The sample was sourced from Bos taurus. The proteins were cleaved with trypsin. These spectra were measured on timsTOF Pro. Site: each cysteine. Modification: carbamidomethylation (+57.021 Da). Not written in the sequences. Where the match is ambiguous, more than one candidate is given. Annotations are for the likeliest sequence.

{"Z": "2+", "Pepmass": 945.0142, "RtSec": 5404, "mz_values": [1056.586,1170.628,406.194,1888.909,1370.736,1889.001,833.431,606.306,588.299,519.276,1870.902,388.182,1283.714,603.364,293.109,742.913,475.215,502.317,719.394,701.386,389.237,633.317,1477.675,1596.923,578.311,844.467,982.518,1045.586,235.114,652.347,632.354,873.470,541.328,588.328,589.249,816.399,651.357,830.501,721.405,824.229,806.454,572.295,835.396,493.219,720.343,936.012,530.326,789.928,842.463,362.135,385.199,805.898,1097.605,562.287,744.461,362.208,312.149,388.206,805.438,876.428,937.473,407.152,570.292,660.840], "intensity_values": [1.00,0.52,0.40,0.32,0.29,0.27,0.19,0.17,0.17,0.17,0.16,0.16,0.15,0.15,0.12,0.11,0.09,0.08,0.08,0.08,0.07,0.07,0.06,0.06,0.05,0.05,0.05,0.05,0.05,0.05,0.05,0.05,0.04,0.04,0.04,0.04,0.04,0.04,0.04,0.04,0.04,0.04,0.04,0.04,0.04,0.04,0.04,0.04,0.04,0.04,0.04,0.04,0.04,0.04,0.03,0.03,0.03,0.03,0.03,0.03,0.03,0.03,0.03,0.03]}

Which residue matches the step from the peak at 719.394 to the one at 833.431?
The distance between the peaks is 114.037, which fits the residue mass of asparagine (N), 114.043.

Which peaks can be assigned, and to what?
389.237 = y3, 502.317 = y4, 603.364 = y5, 830.501 = y7, 1056.586 = y9, 1170.628 = y10, 1283.714 = y11, 1370.736 = y12, 1596.923 = y14, 293.109 = b2, 406.194 = b3, 519.276 = b4, 606.306 = b5, 719.394 = b6, 833.431 = b7, 388.182 = b3-H2O, 588.299 = b5-H2O, 701.386 = b6-H2O, 816.399 = b7-NH3, 578.311 = a5, 805.438 = a7, 936.012 = p-H2O++, 1889.001 = p

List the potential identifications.
1. EYLISLNPENLTILEK (very strong, 99%)

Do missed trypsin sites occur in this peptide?
No.